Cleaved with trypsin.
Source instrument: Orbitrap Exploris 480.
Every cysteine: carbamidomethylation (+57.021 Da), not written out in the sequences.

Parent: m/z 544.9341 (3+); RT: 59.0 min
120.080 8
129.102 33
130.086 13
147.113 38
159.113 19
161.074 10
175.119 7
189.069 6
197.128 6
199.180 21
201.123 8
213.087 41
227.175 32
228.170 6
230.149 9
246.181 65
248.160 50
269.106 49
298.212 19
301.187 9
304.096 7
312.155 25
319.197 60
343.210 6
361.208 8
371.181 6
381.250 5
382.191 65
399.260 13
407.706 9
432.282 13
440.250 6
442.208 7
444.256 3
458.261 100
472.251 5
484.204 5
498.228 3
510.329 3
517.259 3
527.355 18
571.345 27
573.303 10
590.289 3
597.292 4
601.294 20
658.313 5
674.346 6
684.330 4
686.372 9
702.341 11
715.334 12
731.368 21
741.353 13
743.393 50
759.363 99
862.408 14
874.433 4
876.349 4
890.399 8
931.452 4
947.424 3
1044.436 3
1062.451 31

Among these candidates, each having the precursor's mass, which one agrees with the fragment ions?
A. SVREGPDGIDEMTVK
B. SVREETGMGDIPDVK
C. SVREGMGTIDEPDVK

The answer is B. Ion types: b and y; matched: 6 for A, 17 for B and 8 for C.

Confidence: 0.99
Assignments:
y4 458.26
b7 759.36
y2 246.18
y7 743.39
int(PD) 213.09
y1 147.11
y1-H2O 129.10
b10 1062.45
y5 571.35
int(PDV) 312.16
a7 731.37
b5 601.29
a2 159.11
a8 862.41
b7-H2O 741.35
y1-NH3 130.09
y13-NH3++ 715.33
b6 702.34
int(GM-CO) 161.07
y6 686.37
b8 890.40
y3 361.21
int(MGD) 304.10
b3 343.21
a6 674.35
int(GM) 189.07
b7-H2O++ 371.18
y2-H2O 228.17
y4-H2O 440.25
b4 472.25
y8 874.43
b6-H2O 684.33
y9 931.45
a4 444.26
b9 947.42
b10-H2O 1044.44